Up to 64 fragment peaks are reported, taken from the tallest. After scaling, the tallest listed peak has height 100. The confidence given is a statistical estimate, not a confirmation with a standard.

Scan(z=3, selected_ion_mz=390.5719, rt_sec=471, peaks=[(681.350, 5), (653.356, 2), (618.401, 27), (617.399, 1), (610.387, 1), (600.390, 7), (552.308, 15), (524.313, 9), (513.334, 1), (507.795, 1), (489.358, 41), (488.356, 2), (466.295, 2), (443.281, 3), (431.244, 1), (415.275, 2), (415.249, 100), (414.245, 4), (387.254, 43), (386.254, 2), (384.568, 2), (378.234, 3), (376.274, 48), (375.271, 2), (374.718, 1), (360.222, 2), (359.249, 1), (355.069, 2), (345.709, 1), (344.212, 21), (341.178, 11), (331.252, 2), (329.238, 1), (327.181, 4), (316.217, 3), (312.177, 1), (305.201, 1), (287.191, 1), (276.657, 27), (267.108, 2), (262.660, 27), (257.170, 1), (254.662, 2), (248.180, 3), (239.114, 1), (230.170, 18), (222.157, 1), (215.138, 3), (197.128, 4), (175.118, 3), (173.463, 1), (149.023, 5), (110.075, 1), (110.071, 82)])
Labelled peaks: 110.07 is Imm-H, 230.17 is cleaved tag, 239.11 is internal HE-CO, 267.11 is internal HE, 276.66 is b4(2+), 287.19 is b1, 316.22 is a2, 341.18 is b5(2+), 344.21 is b2, 359.25 is y1-NH3, 376.27 is y1, 378.23 is y4(2+), 384.57 is precursor-H2O(3+), 387.25 is a3, 415.25 is b3, 489.36 is y2, 524.31 is a4, 552.31 is b4, 600.39 is y3-H2O, 618.40 is y3, 653.36 is a5, 681.35 is b5
Peptide candidates:
1. [TMT6plex]-GGAHEIK[TMT6plex]: firm, 99%
Formula: C46[13C]8H90N12[15N]2O14
Monoisotopic mass: 1168.6970 Da
Mass error: -2.7 ppm
Explained intensity: 84%
Bond coverage: 6 of 6
Protein's organism: Chaetomium thermophilum
Stretches of unproven order: none

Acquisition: Sample source (organism): Thermochaetoides thermophila. Sample details: strain: CGMCC 3.17990; material: mycelium; medium: CCM medium; time: 3 days growth; temperature: 30, 50 and 55 °C mixed in one TMT set; fraction: 16. Cleavage enzyme: trypsin. MS instrument: Q Exactive Plus | fragmentation: HCD.